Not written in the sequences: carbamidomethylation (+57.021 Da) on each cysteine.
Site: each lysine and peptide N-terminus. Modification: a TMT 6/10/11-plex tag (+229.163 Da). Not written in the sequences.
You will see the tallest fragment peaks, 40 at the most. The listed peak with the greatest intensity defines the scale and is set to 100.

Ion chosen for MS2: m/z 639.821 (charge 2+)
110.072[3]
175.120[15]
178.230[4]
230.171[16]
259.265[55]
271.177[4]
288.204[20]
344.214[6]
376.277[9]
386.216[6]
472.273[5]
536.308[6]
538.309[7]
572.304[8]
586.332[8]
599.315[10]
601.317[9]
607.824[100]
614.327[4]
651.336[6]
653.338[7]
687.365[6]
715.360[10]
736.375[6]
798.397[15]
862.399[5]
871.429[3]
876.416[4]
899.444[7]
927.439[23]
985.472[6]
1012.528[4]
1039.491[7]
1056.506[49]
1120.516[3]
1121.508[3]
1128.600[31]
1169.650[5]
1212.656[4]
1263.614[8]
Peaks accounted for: 175.120 y(1), 230.171 cleaved tag, 271.177 y(2)-NH3, 288.204 y(2), 344.214 b(1), 472.273 b(2), 601.317 b(3), 607.824 p-CH4SO++, 614.327 y(5)-CH4SO, 687.365 a(4), 715.360 b(4), 798.397 b(5)-CH4SO, 862.399 b(5), 871.429 y(7)-CH4SO, 927.439 b(6)-CH4SO
Proposed sequence: NQENM[Oxidation]EIR
Probability correct: 0.90
Chemical formula: C48[13C]4H88N15[15N]O19S | Theoretical neutral mass: 1277.6237 Da | Explained intensity: 47% | Backbone bonds with an ion: 7 of 7 | Source protein: Putative aminopeptidase YhfE (yhfE, O07603) | Precursor neutral mass: 1277.627 Da

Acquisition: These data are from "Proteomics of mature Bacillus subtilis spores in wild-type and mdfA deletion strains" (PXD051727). Sample species: Bacillus subtilis PY79. The sample: strain: PY79; material: mature spores; extract: high pH reversed-phase peptide fraction; fraction: 1. Digestion: trypsin. Data acquired on Orbitrap Fusion.